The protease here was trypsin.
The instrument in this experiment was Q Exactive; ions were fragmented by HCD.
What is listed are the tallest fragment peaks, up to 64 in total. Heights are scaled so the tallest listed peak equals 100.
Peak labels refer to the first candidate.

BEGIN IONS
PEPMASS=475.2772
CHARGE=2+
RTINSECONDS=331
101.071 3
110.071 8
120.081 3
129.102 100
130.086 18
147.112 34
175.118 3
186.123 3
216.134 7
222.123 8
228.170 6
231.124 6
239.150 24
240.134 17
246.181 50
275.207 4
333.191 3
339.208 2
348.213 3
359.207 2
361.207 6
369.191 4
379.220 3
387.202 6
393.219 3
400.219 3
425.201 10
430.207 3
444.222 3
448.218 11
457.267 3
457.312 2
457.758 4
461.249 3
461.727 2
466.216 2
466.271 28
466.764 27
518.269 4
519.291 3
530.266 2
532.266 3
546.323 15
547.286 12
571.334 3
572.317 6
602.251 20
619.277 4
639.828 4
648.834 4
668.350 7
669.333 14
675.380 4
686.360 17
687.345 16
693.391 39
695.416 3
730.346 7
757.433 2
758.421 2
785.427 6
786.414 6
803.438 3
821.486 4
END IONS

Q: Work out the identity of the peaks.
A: y1 147.112, y2 246.181, y3 361.207, y5 546.323, y6 693.391, y7 821.486, b4 461.249, b7 803.438, y1-H2O 129.102, y1-NH3 130.086, y2-H2O 228.170, y6-H2O 675.380, b2-H2O 239.150, b2-NH3 240.134, b3-NH3 387.202, b4-NH3 444.222, b4-H2O++ 222.123, b5-H2O 571.334, b5-NH3 572.317, b6-H2O 686.360, b6-NH3 687.345, b7-H2O 785.427, b7-NH3 786.414, b7-H2O++ 393.219, a1 101.071, precursor-H2O++ 466.271, precursor-NH3++ 466.764, int(GK) 186.123, int(KFG) 333.191, int(GKDV) 400.219, int(FGKD) 448.218, imm(F) 120.081

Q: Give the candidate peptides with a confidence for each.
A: QKFGKDVK 0.99

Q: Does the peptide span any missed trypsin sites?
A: Missed sites: 2, after K2 and K5.

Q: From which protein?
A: Prenylcysteine oxidase 1 (PCYOX1, Q9UHG3), residues 55 to 62.